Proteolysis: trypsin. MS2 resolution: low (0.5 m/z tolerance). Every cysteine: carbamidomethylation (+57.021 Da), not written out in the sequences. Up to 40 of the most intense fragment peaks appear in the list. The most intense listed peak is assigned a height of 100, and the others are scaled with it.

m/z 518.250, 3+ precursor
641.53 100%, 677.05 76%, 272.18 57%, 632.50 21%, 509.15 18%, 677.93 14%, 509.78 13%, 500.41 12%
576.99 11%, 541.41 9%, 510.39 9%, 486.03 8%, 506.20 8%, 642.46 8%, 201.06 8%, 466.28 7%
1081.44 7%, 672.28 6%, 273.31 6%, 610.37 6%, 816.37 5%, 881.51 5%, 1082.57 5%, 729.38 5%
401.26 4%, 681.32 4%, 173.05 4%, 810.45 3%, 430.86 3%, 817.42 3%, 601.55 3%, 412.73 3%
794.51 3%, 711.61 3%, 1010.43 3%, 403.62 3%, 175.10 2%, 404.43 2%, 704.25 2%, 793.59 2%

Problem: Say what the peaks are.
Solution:
175.10 → y(1) +R
412.73 → y(7)^2+
881.51 → y(8) +G
1081.44 → y(10) +EA
541.41 → y(10)^2+
576.99 → y(11)^2+ +A
677.05 → y(13)^2+ +AE
201.06 → b(2) +AE
401.26 → b(4) +AE
672.28 → b(7) +AEA
729.38 → b(8) +G
816.37 → b(9) +S
466.28 → y(4)-H2O
173.05 → a(2)
272.18 → y(2) or b(3)
632.50 → b(13)-H2O^2+ or y(12)-H2O^2+
641.53 → y(12)^2+ or b(13)^2+
817.42 → b(9) 13C
1082.57 → y(10) 13C

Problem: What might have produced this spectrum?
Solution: AEAEAEAGSPRPDPR
Match confidence: 0.99